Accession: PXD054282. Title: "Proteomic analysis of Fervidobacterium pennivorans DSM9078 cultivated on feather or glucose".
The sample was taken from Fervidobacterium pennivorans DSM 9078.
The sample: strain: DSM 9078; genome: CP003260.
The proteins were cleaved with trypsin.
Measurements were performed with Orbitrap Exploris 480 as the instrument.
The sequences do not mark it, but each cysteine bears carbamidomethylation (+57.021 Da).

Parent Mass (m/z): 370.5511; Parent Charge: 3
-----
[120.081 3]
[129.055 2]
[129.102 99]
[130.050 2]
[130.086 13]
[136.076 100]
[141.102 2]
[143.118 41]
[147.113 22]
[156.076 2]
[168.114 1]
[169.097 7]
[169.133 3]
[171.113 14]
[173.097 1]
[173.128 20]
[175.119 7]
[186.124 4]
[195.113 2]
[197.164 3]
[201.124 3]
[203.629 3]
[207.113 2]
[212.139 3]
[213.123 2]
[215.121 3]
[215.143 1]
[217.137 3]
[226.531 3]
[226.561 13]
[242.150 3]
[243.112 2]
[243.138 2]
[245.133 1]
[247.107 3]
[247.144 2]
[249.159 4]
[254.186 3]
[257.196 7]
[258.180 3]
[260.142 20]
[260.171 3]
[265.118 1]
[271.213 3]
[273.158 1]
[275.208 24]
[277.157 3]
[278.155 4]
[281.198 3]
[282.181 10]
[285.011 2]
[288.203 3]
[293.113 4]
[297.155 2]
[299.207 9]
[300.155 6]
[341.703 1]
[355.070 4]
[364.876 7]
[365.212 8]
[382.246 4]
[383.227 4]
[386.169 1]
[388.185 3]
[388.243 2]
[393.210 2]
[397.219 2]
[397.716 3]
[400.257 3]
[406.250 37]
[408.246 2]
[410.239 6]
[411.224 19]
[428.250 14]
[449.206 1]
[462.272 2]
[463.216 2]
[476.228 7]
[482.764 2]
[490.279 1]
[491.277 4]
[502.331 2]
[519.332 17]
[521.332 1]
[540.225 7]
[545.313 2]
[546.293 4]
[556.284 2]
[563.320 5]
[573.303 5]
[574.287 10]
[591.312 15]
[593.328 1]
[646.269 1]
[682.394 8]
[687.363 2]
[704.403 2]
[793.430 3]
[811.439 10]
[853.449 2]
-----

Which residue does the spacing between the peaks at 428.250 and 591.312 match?
A gap of 163.062 fits tyrosine (Y), residue mass 163.063.

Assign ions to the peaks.
y1+ +K: 147.113
y2+ +K: 275.208
y3+ +M: 406.250
y3++: 203.629
y4+ +L: 519.332
y4++: 260.171
y5+ +Y: 682.394
y5++: 341.703
y6+ +E: 811.439
y8++ +GI: 491.277
b2+ +KG: 186.124
b3+ +I: 299.207
b4+ +E: 428.250
b5+ +Y: 591.312
b6+ +L: 704.403
y1-H2O+: 129.102
y1-NH3+: 130.086
y2-H2O+: 257.196
y2-NH3+: 258.180
y3-NH3++: 195.113
y6-H2O+: 793.430
y6-H2O++: 397.219
y6-NH3++: 397.716
y8-NH3++: 482.764
b2-H2O+: 168.114
b2-NH3+: 169.097
b3-H2O+: 281.198
b3-NH3+: 282.181
b3-H2O++: 141.102
b4-H2O+: 410.239
b4-NH3+: 411.224
b5-H2O+: 573.303
b5-NH3+: 574.287
b6-NH3+: 687.363
a3+: 271.213
a4+: 400.257
a5+: 563.320
precursor-NH3+++: 364.876
internal GI-CO: 143.118
internal GI: 171.113
internal LM-CO: 217.137
internal LM: 245.133
internal YL-CO: 249.159
internal MK: 260.142
internal EY-CO: 265.118
internal YL: 277.157
internal EY: 293.113
internal GIE: 300.155
internal GIEY: 463.216
immonium Y: 136.076
precursor-NH3+++ isotope: 365.212

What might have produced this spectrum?
* KGIEYLMKK	almost certain

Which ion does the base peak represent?
The peak at m/z 136.076 is assigned to immonium Y, which represents the immonium ion of tyrosine.

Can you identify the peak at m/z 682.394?
Identity of m/z 682.394: y5+ - the last 5 residues (YLMKK), charge 1+.

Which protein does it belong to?
Dihydrolipoyl dehydrogenase (Ferpe_0825, H9UBP8), residues 95 to 103.